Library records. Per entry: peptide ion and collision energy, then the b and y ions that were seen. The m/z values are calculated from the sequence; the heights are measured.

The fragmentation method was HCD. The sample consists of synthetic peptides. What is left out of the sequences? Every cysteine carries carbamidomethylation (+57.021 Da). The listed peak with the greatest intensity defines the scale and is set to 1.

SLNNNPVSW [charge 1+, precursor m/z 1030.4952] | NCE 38
292.129=1.00 y2
205.097=0.37 y1
201.123=0.33 b2
488.250=0.28 y4
429.209=0.22 b4
543.252=0.16 b5
315.166=0.15 b3
640.305=0.06 b6

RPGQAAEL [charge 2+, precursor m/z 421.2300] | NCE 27
710.358=1.00 b7
581.315=0.81 b6
132.102=0.42 y1
510.278=0.39 b5
291.161=0.17 b6²⁺
355.683=0.13 b7²⁺
439.241=0.11 b4
255.643=0.11 b5²⁺
254.161=0.07 b2
261.145=0.07 y2
220.124=0.02 b4²⁺
403.219=0.01 y4
332.182=0.01 y3
311.183=0.01 b3

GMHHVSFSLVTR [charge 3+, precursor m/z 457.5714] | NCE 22
375.235=1.00 y3
575.351=0.82 y5
488.319=0.62 y4
442.198=0.47 b8²⁺
325.147=0.35 b6²⁺
398.682=0.34 b7²⁺
591.823=0.31 y10²⁺
276.167=0.29 y2
722.420=0.25 y6
498.740=0.22 b9²⁺
463.187=0.20 b4
649.287=0.16 b6
809.452=0.14 y7
562.255=0.13 b5
883.388=0.11 b8
796.356=0.09 b7
361.713=0.08 y6²⁺
244.663=0.08 y4²⁺
548.274=0.08 b10²⁺
281.631=0.07 b5²⁺
288.179=0.07 y5²⁺
175.119=0.06 y1
523.293=0.06 y9²⁺
326.128=0.05 b3
189.069=0.04 b2
908.520=0.03 y8
188.121=0.03 y3²⁺
996.472=0.02 b9

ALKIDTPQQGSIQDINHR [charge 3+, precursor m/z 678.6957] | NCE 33
782.390=1.00 y6
696.853=0.87 y12²⁺
1039.528=0.71 y9
654.332=0.63 y5
642.382=0.44 b6
539.305=0.44 y4
895.474=0.33 y7
426.221=0.33 y3
747.376=0.31 y13²⁺
861.432=0.31 y15²⁺
426.307=0.30 b4
175.119=0.29 y1
1167.587=0.27 y10
925.479=0.27 y16²⁺
804.890=0.25 y14²⁺
982.506=0.23 y8
541.334=0.20 b5
185.128=0.18 b2
867.493=0.17 b8
312.178=0.16 y2
391.699=0.13 y6²⁺
448.241=0.13 y7²⁺
313.223=0.12 b3
520.268=0.11 y9²⁺
748.391=0.09 b14²⁺
1139.605=0.08 b11
584.297=0.08 y10²⁺
434.250=0.07 b8²⁺
526.790=0.06 b10²⁺
491.757=0.06 y8²⁺
648.326=0.06 y11²⁺
498.280=0.06 b9²⁺
327.670=0.05 y5²⁺
1392.698=0.05 y12
1295.645=0.05 y11
270.156=0.04 y4²⁺
995.552=0.03 b9
570.306=0.03 b11²⁺
370.221=0.03 b7²⁺
1252.690=0.02 b12
213.614=0.02 y3²⁺
1052.573=0.02 b10
1495.775=0.01 b14

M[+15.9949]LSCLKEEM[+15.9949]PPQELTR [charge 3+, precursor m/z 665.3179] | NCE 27
420.732=1.00 y7²⁺
840.457=0.87 y7
867.413=0.77 y14²⁺
743.405=0.31 y6
261.127=0.28 b2
823.897=0.16 y13²⁺
577.748=0.14 b9²⁺
1154.489=0.13 b9
687.340=0.10 y11²⁺
743.882=0.08 y12²⁺
923.956=0.08 y15²⁺
1007.454=0.08 b8
372.206=0.07 y6²⁺
646.352=0.06 y5
504.230=0.06 b8²⁺
518.293=0.06 y4
348.159=0.06 b3
987.493=0.05 y8
1245.578=0.05 y10
389.251=0.04 y3
494.250=0.04 y8²⁺
175.119=0.03 y1
508.189=0.03 b4
1116.535=0.03 y9
276.167=0.03 y2
878.411=0.02 b7
621.273=0.02 b5
1373.673=0.01 y11
626.275=0.01 b10²⁺
439.709=0.01 b7²⁺
558.771=0.01 y9²⁺
749.368=0.01 b6

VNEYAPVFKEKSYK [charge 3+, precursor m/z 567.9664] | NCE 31
563.319=1.00 y9²⁺
598.837=0.71 y10²⁺
744.890=0.44 y12²⁺
801.912=0.42 y13²⁺
680.369=0.39 y11²⁺
214.119=0.37 b2
1125.630=0.29 y9
929.509=0.14 y7
343.161=0.10 b3
654.346=0.08 y5
782.441=0.08 y6
397.208=0.08 y3
147.113=0.08 y1
1196.667=0.07 y10
310.176=0.06 y2
525.303=0.06 y4
1028.578=0.04 y8
465.258=0.04 y7²⁺
514.792=0.04 y8²⁺
1359.731=0.02 y11
391.724=0.02 y6²⁺
577.262=0.01 b5
674.314=0.01 b6
506.225=0.01 b4

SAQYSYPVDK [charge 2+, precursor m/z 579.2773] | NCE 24
871.420=1.00 y7
708.356=0.64 y6
458.261=0.53 y4
500.243=0.34 y8²⁺
287.135=0.31 b3
159.076=0.25 b2
999.478=0.21 y8
621.324=0.21 y5
450.198=0.12 b4
262.140=0.08 y2
535.761=0.05 y9²⁺
537.230=0.05 b5
147.113=0.04 y1
700.294=0.03 b6
361.208=0.03 y3
354.682=0.01 y6²⁺

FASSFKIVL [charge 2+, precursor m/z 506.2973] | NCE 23
793.482=1.00 y7
219.113=0.93 b2
781.424=0.43 b7
132.102=0.42 y1
880.493=0.40 b8
231.170=0.19 y2
864.519=0.18 y8
706.450=0.15 y6
440.750=0.14 b8²⁺
619.418=0.13 y5
306.145=0.12 b3
668.340=0.08 b6
391.216=0.07 b7²⁺
472.349=0.06 y4
397.245=0.04 y7²⁺
540.245=0.03 b5
393.177=0.02 b4
344.254=0.01 y3
432.763=0.01 y8²⁺
334.674=0.01 b6²⁺
353.729=0.01 y6²⁺

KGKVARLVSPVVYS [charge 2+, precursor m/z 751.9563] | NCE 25
617.903=1.00 b12²⁺
699.435=0.51 b13²⁺
568.369=0.23 b11²⁺
1234.799=0.13 b12
269.113=0.13 y2
1135.731=0.07 b11
564.303=0.07 y5
852.578=0.07 b8
651.335=0.06 y6
939.610=0.04 b9
1189.694=0.03 y11
687.909=0.02 y13²⁺
368.182=0.02 y3
314.219=0.02 b3
518.835=0.02 b10²⁺
659.398=0.02 y12²⁺

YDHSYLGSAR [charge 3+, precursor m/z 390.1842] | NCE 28
390.210=1.00 y4
333.188=0.10 y3
666.252=0.10 b5
503.294=0.09 y5
503.188=0.08 b4
175.119=0.08 y1
246.156=0.07 y2
416.156=0.05 b3
753.389=0.03 y7
167.098=0.02 y3²⁺
666.357=0.01 y6
252.150=0.01 y5²⁺
195.608=0.01 y4²⁺
445.728=0.01 y8²⁺
779.336=0.01 b6
333.630=0.01 b5²⁺
252.098=0.01 b4²⁺

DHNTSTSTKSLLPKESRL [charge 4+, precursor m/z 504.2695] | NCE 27
504.267=1.00 b14³⁺
504.278=1.00 y4
587.995=0.05 y16³⁺
253.093=0.04 b2
365.216=0.03 y6²⁺
132.102=0.02 y1
679.904=0.02 y12²⁺
729.425=0.02 y6
636.388=0.02 y11²⁺
521.816=0.02 y9²⁺
585.864=0.02 y10²⁺
549.981=0.02 y15³⁺
632.373=0.01 y5
730.428=0.01 y13²⁺
643.323=0.01 b12²⁺
424.594=0.01 y11³⁺
586.781=0.01 b11²⁺
375.235=0.01 y3
773.944=0.01 y14²⁺
486.723=0.01 b9²⁺
516.298=0.01 y14³⁺
468.184=0.01 b4
487.287=0.01 y13³⁺
530.239=0.01 b10²⁺
555.216=0.01 b5